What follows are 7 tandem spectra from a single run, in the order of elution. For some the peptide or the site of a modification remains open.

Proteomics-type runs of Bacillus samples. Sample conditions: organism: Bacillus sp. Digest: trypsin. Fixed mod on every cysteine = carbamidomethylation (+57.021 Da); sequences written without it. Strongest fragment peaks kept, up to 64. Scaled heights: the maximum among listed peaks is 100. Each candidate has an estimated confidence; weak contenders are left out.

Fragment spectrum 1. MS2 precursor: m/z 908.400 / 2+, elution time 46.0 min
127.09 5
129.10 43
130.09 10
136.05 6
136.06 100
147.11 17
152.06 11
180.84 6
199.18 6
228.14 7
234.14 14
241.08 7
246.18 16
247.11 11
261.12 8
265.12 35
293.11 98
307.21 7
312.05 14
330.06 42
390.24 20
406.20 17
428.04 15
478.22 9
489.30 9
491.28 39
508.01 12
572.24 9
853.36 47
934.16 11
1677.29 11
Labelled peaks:
m/z 147.11: y1
m/z 234.14: y2
m/z 478.22: y4
m/z 853.36: y7
m/z 293.11: b2
m/z 406.20: b3
m/z 129.10: y1-H2O
m/z 130.09: y1-NH3
m/z 265.12: a2
m/z 390.24: internal-YLI
Best candidate: EYLITGGNDPYDEDSK, fairly high
PTMs: none | Precursor neutral mass: 1814.785 Da

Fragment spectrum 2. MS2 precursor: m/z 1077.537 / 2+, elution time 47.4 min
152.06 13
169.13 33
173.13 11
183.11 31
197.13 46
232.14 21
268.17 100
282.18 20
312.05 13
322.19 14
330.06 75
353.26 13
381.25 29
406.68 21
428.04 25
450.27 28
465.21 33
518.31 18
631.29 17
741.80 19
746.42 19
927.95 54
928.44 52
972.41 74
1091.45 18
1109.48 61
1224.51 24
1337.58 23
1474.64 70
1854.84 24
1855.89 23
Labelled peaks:
m/z 465.21: y4
m/z 972.41: y9
m/z 1109.48: y10
m/z 1224.51: y11
m/z 1337.58: y12
m/z 1474.64: y13
m/z 927.95: y17++
m/z 1091.45: y10-H2O
m/z 183.11: b2-H2O
m/z 282.18: b3-H2O
m/z 173.13: a2
m/z 169.13: internal-VP-CO
m/z 197.13: internal-VP
m/z 268.17: internal-PVA
m/z 322.19: internal-AIH
m/z 381.25: internal-PVAI
m/z 518.31: internal-PVAIH
Best candidate: VTVPVAIHLDHGSSFESCAK, fairly high
PTMs: only the fixed ones | Precursor neutral mass: 2153.059 Da

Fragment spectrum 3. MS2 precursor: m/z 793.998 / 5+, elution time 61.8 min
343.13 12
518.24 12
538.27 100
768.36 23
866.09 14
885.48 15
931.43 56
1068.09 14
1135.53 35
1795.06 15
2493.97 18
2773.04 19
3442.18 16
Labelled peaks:
m/z 538.27: y4
m/z 768.36: y6
m/z 931.43: y7
m/z 1135.53: y9
Best candidate: VSSWLKEAGHTAAFIHTKENVFYLTGFYTEPHER, low
Precursor neutral mass: 3964.954 Da

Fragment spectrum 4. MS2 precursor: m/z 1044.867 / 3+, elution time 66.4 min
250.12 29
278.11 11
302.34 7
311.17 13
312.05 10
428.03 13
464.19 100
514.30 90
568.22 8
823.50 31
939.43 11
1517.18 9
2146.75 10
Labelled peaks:
m/z 514.30: y5
m/z 823.50: y8
m/z 278.11: b2
m/z 464.19: b3
m/z 250.12: a2
m/z 311.17: internal-PNV
Best candidate: NYWIGVSAIFDQGEGAM[Oxidation]SAPAKPVIPNVGK, low
Precursor neutral mass: 3131.579 Da

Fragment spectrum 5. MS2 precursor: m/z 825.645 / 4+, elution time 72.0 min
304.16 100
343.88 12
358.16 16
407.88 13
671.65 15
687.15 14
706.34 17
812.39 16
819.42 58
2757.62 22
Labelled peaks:
m/z 304.16: y2
m/z 706.34: y6
m/z 819.42: y7
Best candidate: TLDGWYALHDFRTMDWASWKLLSSDER, low
Precursor neutral mass: 3298.551 Da

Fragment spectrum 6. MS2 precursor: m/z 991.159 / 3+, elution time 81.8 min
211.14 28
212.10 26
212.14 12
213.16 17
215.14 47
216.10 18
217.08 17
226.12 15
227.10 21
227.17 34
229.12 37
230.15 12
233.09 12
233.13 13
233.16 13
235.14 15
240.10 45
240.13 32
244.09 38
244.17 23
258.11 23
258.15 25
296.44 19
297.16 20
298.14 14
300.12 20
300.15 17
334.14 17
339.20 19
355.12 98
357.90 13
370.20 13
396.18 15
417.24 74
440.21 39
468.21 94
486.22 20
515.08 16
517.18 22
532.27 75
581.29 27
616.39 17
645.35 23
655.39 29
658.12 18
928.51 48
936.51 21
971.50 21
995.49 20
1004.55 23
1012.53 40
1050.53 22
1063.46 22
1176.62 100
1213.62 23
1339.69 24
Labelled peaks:
m/z 417.24: y4
m/z 532.27: y5
m/z 645.35: y6
m/z 1339.69: y12
m/z 258.11: b2
m/z 486.22: b4
m/z 928.51: y9-CH4SO
m/z 1176.62: y11-CH4SO
m/z 240.10: b2-H2O
m/z 355.12: b3-H2O
m/z 468.21: b4-H2O
m/z 581.29: b5-H2O
Best candidate: EQDLLLSCGETISSVVFTSM[Oxidation]LLDNGVK, low
Precursor neutral mass: 2970.455 Da

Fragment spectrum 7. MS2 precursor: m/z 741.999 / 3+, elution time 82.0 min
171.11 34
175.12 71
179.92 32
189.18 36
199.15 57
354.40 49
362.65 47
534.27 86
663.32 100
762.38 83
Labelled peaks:
m/z 175.12: y1
m/z 534.27: y4
m/z 663.32: y5
m/z 762.38: y6
Best candidate: CDMVDDEELLELVEMEVR, low
Precursor neutral mass: 2222.975 Da